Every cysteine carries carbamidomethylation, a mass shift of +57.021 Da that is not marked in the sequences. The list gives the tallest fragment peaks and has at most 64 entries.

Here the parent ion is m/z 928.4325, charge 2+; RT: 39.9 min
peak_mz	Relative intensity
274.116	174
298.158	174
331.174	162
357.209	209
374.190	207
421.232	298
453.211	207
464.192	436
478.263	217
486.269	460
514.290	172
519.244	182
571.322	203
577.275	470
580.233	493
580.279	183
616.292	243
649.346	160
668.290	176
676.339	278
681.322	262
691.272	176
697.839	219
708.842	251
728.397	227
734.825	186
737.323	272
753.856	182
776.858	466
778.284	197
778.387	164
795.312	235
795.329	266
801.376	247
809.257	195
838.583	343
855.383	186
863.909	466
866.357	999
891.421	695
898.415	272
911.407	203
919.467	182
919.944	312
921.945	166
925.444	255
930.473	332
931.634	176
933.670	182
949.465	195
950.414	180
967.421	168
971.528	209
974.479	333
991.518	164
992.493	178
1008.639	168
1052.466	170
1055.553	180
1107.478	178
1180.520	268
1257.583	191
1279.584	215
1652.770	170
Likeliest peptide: GFVCIVTNVASQCGKTD
Posterior probability: 0.85
Mods: only the fixed ones | Formula: C77H126N22O27S2 | Calculated mass: 1854.8604 Da | Precursor mass error: -5.4 ppm | Intensity explained: 30% | Bonds covered: 7 of 16 | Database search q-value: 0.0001 | Neutral mass: 1854.850 Da | Termini: one end was not made by the enzyme | Stretches of unproven order: G1-V3, T7-V9, S11-Q12, C13-D17
Identified fragments: 580.233 y5; 795.329 y7 +SQ; 866.357 y8 +A; 1180.520 y11 +TNV; 1279.584 y12 +V; 776.858 y14++ +CI; 464.192 b4; 577.275 b5 +I; 676.339 b6 +V; 691.272 y6-NH3; 778.284 y7-NH3; 891.421 y16-NH3++

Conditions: Conditions of this sample: organism: Macaca fascicularis; material: sperm. For digestion, trypsin was used. For these measurements the instrument was timsTOF Pro.